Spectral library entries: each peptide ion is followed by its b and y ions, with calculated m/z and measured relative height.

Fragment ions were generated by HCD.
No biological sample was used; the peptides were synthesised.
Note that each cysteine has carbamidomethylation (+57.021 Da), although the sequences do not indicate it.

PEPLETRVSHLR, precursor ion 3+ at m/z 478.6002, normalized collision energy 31
175.12 4 y1
227.10 11 b2
288.20 1 y2
425.26 1 y3
434.76 9 y7²⁺
437.24 1 b4
499.28 4 y8²⁺
512.29 1 y4
555.82 6 y9²⁺
566.28 1 b5
604.35 100 y10²⁺
611.36 1 y5
668.87 11 y11²⁺

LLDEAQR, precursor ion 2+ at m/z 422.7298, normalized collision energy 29
175.12 5 y1
227.18 17 b2
303.18 3 y2
342.20 3 b3
366.19 2 y6²⁺
374.21 9 y3
503.26 17 y4
618.28 100 y5
670.34 1 b6
731.37 26 y6

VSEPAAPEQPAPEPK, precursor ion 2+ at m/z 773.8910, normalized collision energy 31
147.11 11 y1
187.11 12 b2
244.17 22 y2
470.26 14 y4
496.76 14 y9²⁺
532.27 11 y10²⁺
555.28 11 b6
616.32 66 y12²⁺
638.35 30 y6
766.41 5 y7
992.50 100 y9
1063.54 23 y10
1134.58 11 y11
1231.63 27 y12

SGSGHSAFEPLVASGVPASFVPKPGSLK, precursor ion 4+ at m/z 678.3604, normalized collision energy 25
147.11 2 y1
363.73 1 y7²⁺
366.16 1 b8²⁺
409.91 2 y12³⁺
426.17 1 b5
430.68 6 b9²⁺
479.21 72 b10²⁺
501.30 4 y5
514.63 1 y16³⁺
530.31 1 y10²⁺
535.75 47 b11²⁺
547.65 3 y17³⁺
565.83 1 y11²⁺
584.24 2 b7
585.28 49 b12²⁺
614.36 100 y12²⁺
617.70 27 y19³⁺
620.80 21 b13²⁺
663.89 9 y13²⁺
664.32 5 b14²⁺
692.40 43 y14²⁺
726.45 14 y7
731.31 9 b8
735.92 64 y15²⁺
762.42 7 y23³⁺
771.44 89 y16²⁺
820.97 32 y17²⁺
825.52 3 y8
860.35 35 b9
877.51 4 y18²⁺
926.04 4 y19²⁺
957.41 1 b10
972.59 2 y9
1059.62 2 y10
1070.49 28 b11
1169.56 3 b12
1227.71 15 y12

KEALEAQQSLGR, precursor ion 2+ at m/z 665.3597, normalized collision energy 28
175.12 7 y1
232.14 13 y2
258.14 21 b2
329.18 21 b3
345.22 8 y3
432.26 21 y4
442.27 22 b4
536.79 2 y10²⁺
560.32 22 y5
571.31 25 b5
601.31 7 y11²⁺
642.35 18 b6
688.37 39 y6
759.41 80 y7
770.40 10 b7
888.45 87 y8
898.46 8 b8
985.49 4 b9
1001.54 46 y9
1072.57 100 y10
1098.58 7 b10
1155.60 4 b11
1201.62 69 y11

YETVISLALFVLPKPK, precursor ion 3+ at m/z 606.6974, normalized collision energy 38
147.11 27 y1
244.17 100 y2
293.11 41 b2
394.16 18 b3
469.31 83 y4
582.40 51 y5
681.47 25 y6
693.35 10 b6
828.53 40 y7
877.47 10 b8
941.62 20 y8
1012.66 20 y9
1212.77 16 y11

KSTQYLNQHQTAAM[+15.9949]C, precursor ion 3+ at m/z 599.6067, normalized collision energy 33
179.05 100 y1
216.13 3 b2
317.18 1 b3
326.08 20 y2
361.20 1 b6²⁺
397.12 3 y3
418.22 1 b7²⁺
445.24 2 b4
468.16 1 y4
482.25 1 b8²⁺
550.78 7 b9²⁺
608.30 5 b5
614.81 18 b10²⁺
665.33 21 b11²⁺
700.85 30 b12²⁺
721.39 3 b6
736.37 37 b13²⁺
809.89 5 b14²⁺
835.43 2 b7
963.49 3 b8
1100.55 3 b9
1228.61 1 b10

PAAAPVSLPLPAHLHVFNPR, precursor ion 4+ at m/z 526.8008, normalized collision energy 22
169.10 1 b2
240.13 1 b3
272.17 1 y2
311.17 5 b4
385.21 1 y6²⁺
386.21 1 y3
396.55 2 y10³⁺
408.22 3 b5
434.25 1 y11³⁺
441.75 1 y7²⁺
466.60 49 y12³⁺
491.62 1 b15³⁺
504.29 5 y13³⁺
507.29 5 b6
510.28 1 y8²⁺
533.30 1 y14³⁺
545.80 1 y9²⁺
566.33 1 y15³⁺
594.32 58 b7
594.33 58 y10²⁺
598.68 1 y16³⁺
622.36 1 y17³⁺
632.35 1 y5
650.87 4 y11²⁺
699.39 100 y12²⁺
707.41 8 b8
755.94 2 y13²⁺
769.41 1 y6
799.45 4 y14²⁺
848.99 1 y15²⁺
882.49 1 y7
917.55 1 b10
1019.55 1 y8
1187.64 1 y10

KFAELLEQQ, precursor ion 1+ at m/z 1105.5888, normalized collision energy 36
147.08 46 y1
275.14 20 y2
276.17 29 b2
347.21 47 b3
476.25 54 b4
589.33 100 b5
702.42 50 b6
831.46 25 b7
959.52 15 b8

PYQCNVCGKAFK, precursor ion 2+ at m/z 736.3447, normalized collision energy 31
147.11 92 y1
261.12 63 b2
294.18 35 y2
365.22 40 y3
389.18 60 b3
493.31 5 y4
549.21 7 b4
550.33 24 y5
589.76 31 b10²⁺
606.29 32 y10²⁺
663.26 18 b5
687.82 51 y11²⁺
710.37 59 y6
762.32 26 b6
809.43 25 y7
923.48 46 y8
1083.51 100 y9
1178.51 7 b10
1211.57 57 y10
1325.58 7 b11
1374.63 16 y11